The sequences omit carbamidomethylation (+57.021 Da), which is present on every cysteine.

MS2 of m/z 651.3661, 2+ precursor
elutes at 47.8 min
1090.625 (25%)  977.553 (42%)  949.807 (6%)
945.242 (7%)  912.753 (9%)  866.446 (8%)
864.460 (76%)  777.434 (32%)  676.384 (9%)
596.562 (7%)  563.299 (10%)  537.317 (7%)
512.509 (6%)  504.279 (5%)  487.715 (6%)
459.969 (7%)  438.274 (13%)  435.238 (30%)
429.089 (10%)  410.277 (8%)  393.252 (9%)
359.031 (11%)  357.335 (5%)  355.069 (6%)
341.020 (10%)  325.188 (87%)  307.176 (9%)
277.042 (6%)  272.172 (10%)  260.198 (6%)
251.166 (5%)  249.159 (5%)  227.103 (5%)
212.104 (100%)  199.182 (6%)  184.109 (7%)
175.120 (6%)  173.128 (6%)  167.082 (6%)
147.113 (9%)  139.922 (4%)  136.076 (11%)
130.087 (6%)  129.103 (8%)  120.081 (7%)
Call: PNLLSTLQYPR
Posterior probability: 0.99
Modified residues: none
Formula: C59H96N16O17
Monoisotopic mass: 1300.7139 Da
Mass error: +2.8 ppm
Matched intensity: 71%
Source protein: Disabled homolog 2-interacting protein (DAB2IP, Q5VWQ8)
Stretches of unproven order: P1-N2
Ion assignments:
136.076,imm(Y)
175.120,y1
184.109,a2
212.104,b2
272.172,y2
307.176,b3-H2O
325.188,b3
410.277,a4
435.238,y3
438.274,b4
537.317,y9-NH3++
563.299,y4
676.384,y5
777.434,y6
864.460,y7
977.553,y8
1090.625,y9

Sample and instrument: Sample source (organism): Homo sapiens. Fragmentation was carried out by HCD.